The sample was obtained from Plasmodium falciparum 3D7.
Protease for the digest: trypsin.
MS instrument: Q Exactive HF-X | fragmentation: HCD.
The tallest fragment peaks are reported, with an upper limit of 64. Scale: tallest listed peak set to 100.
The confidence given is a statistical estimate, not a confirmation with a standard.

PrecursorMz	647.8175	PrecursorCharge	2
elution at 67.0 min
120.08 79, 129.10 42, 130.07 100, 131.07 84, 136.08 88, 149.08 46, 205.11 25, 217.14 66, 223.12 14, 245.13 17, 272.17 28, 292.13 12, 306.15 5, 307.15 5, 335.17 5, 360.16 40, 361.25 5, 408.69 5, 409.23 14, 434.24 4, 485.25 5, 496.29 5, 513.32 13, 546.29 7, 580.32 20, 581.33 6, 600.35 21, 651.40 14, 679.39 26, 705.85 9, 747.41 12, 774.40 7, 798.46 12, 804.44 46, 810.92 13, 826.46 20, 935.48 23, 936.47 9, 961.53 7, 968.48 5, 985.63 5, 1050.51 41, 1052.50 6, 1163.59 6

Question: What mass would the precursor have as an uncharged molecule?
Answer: Applying (m/z − 1.00728) × 2 yields 1293.620 Da.

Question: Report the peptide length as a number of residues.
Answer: It contains 11 residues.

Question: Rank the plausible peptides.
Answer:
1. MLDMGFSPQIR - confident, 99%

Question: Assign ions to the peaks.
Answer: 513.32 y4 | 600.35 y5 | 747.41 y6 | 804.44 y7 | 935.48 y8 | 1050.51 y9 | 1163.59 y10 | 245.13 b2 | 360.16 b3 | 496.29 y4-NH3 | 217.14 a2 | 292.13 internal GFS | 120.08 imm. F

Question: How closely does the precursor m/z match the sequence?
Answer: Theoretical m/z = 647.8178, thus error = -0.4 ppm.